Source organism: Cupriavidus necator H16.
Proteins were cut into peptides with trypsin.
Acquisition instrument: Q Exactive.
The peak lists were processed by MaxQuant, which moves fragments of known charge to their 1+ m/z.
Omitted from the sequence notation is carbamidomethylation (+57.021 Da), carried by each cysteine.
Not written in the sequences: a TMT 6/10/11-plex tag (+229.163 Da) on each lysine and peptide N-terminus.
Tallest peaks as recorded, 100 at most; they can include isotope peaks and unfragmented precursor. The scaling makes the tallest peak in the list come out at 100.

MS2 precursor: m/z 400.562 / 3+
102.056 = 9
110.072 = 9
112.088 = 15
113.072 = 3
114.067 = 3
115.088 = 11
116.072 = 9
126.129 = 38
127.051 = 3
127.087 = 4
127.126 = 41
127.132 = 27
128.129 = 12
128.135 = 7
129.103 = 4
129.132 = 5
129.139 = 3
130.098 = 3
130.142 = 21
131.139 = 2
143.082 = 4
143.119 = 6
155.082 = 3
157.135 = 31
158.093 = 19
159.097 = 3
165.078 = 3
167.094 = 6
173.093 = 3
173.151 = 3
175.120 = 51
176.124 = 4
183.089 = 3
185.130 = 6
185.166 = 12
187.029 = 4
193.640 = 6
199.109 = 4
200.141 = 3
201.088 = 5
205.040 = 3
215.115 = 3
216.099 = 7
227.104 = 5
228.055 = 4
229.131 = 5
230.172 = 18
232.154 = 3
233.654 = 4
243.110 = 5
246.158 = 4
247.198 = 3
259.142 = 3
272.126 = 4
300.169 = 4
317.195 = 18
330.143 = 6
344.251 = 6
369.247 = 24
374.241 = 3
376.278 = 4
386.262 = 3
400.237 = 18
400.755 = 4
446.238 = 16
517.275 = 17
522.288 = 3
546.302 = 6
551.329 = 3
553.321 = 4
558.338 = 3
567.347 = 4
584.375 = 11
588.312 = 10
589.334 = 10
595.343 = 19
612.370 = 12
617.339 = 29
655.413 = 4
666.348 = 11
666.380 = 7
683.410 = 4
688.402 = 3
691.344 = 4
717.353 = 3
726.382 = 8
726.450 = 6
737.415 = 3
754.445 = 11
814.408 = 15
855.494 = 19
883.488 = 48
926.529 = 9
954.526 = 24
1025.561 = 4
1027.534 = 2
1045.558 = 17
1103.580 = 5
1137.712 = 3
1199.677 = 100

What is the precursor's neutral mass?
From (m/z − 1.00728) × 3 we get 1198.664 Da.

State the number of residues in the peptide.
Residue count: 9.

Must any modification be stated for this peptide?
No, none to report.

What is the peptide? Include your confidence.
RPEAAEAAR - secure, 99%

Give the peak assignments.
ion	m/z
p	1199.677
y1	175.120
b6	883.488
reporter	127.126
reporter	126.129
reporter	127.132
b7	954.526
reporter	130.142
y1-NH3	158.093
b3-NH3	595.343
a6	855.494
cleaved tag	230.172
y3	317.195
y5	517.275
y4	446.238
immonium R-NH3	112.088
y8	814.408
b3	612.370
reporter	128.129
a3	584.375
b5	754.445
y6	588.312
a7	926.529
immonium E	102.056
b4-NH3	666.380
reporter	128.135
a5	726.450
b1^2	193.640
reporter	129.132
y2-NH3	229.131
y2	246.158
a4	655.413
y1 isotope	176.124
b2-NH3^2	233.654
b8	1025.561
y3-NH3	300.169
b4	683.410
int(EAA)	272.126
y1-NH3 isotope	159.097
y5^2	259.142
b5-NH3	737.415
reporter	129.139
y7	717.353
reporter	131.139

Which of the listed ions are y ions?
y1, y2, y3, y4, y5, y6, y7 and y8.

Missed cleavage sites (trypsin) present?
No site was missed.

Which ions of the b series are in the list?
b1, b3, b4, b5, b6, b7 and b8.

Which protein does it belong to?
3-Hydroxyisobutyrate dehydrogenase (H16_A3004, Q0K7E1), residues 39 to 47.